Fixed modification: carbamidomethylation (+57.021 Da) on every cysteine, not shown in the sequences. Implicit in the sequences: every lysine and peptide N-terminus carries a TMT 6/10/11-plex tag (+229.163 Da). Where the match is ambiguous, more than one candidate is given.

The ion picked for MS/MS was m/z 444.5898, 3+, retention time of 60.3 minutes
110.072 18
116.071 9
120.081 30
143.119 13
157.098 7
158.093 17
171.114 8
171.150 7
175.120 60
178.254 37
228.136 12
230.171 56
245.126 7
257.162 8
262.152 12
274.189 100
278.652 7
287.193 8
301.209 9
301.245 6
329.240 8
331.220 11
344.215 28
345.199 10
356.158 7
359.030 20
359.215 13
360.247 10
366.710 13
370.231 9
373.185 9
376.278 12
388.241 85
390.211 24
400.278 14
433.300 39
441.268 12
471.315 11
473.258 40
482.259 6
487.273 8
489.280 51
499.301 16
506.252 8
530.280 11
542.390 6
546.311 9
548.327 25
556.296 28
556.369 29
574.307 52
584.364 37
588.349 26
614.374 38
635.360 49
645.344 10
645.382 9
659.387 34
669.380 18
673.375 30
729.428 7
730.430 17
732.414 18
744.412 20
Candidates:
1. NETVAVVQSR [very strong]
Chemical formula: C53[13C]4H99N16[15N]O19 | Calculated mass: 1330.7408 Da | Intensity explained: 37% | Bonds covered: 9 of 9 | Order not shown by the fragments: none
Labelled peaks: y1 (175.120), cleaved tag (230.171), b3 (574.307), y4 (489.280), b2 (473.258), y6 (659.387), b4 (673.375), b3-H2O (556.296), b1 (344.215), y5 (588.349), y3 (390.211), b5 (744.412), y1-NH3 (158.093), y2 (262.152), a3 (546.311), a4 (645.382), y3-NH3 (373.185), y2-NH3 (245.126)

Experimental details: The specimen is from Desulfitobacterium hafniense DCB-2. Experimental condition: strain: DCB-2; material: cells; extract: OFF-Gel peptide fraction; fraction: 04. Proteolysis was carried out with trypsin. The measurements used Orbitrap Fusion Lumos as the mass spectrometer and HCD for fragmentation.